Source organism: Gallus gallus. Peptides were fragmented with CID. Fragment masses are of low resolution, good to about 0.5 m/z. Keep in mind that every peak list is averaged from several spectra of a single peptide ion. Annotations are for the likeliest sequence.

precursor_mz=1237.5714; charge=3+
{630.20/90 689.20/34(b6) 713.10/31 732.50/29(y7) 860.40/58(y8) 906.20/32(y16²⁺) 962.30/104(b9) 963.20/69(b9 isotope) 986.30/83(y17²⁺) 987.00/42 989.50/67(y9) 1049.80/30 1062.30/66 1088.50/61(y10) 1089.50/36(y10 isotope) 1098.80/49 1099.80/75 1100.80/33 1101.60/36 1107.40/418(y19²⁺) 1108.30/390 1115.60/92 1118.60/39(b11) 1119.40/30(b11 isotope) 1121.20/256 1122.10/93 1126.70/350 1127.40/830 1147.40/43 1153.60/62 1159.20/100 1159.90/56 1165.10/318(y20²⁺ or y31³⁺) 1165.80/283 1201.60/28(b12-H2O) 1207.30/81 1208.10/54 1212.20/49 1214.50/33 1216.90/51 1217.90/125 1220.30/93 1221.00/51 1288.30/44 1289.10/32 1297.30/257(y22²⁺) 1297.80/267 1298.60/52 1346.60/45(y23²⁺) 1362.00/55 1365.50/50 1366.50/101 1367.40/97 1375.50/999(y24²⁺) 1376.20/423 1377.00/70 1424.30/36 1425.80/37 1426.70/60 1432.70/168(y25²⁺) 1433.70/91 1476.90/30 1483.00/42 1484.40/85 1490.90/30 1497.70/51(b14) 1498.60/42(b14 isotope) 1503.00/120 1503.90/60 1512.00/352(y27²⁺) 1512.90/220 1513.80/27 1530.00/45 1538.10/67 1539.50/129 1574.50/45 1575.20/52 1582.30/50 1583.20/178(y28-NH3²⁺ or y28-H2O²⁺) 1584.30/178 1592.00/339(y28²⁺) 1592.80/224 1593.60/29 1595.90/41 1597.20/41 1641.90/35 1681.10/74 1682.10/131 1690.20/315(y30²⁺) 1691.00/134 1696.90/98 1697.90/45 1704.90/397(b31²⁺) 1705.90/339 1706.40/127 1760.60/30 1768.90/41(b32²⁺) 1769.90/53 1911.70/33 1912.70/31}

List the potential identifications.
{"AFNPVC[Carbamidomethyl]GTDGVTYDNEC[Carbamidomethyl]LLC[Carbamidomethyl]AHKVEQGASVDKR": "almost certain, 99%"}

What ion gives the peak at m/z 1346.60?
The ion y23²⁺ accounts for m/z 1346.60: the last 23 residues (VTYDNECLLCAHKVEQGASVDKR), charge 2+.

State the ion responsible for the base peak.
What appears at m/z 1375.50 is y24²⁺, namely the last 24 residues (GVTYDNECLLCAHKVEQGASVDKR), charge 2+.

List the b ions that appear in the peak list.
b6, b9, b11, b14, b31 and b32.